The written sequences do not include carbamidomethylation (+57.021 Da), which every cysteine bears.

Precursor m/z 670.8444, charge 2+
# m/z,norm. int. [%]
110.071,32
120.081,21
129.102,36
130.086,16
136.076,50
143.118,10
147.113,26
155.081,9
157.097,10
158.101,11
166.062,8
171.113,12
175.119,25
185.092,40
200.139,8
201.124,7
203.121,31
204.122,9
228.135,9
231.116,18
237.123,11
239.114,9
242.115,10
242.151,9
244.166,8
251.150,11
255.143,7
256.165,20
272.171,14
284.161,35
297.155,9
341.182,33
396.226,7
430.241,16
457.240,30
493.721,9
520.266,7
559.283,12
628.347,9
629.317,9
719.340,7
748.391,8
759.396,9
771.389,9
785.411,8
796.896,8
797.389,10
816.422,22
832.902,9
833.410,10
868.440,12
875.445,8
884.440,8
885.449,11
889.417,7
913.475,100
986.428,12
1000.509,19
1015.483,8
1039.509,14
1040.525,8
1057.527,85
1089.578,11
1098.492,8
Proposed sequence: (+42.01)-AAVGSPGSLESAPR [99%]
Modifications: acetylation on the N-terminus | Calculated monoisotopic mass: 1339.6732 Da | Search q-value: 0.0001 | Protein match: Queuine tRNA-ribosyltransferase catalytic subunit 1 (Qtrt1, Q9JMA2) | Protein's organism: Mus musculus | Neutral mass: 1339.674 Da | Order not fixed by the main ion series: A1-A2, S8-L9, S11-A12
Ions assigned: y1 (175.119) | y2 (272.171) | y4 (430.241) | y5 (559.283) | y7 (759.396) | y8 (816.422) | y9 (913.475) | y9++ (457.240) | y10 (1000.509) | y11 (1057.527) | b2 (185.092) | b3 (284.161) | b4 (341.182) | y2-NH3 (255.143) | y11-H2O (1039.509) | y11-H2O++ (520.266) | a2 (157.097) | a3 (256.165) | internal-AV-CO (143.118) | internal-PG (155.081) | internal-AV (171.113) | internal-SL (201.124) | internal-AVG (228.135) | internal-GSP (242.115)

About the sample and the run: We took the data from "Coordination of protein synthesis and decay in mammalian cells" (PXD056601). The sample derives from Mus musculus. Proteins were cut into peptides with trypsin. The fragmentation method was HCD, and the measurements were made on Orbitrap Exploris 480.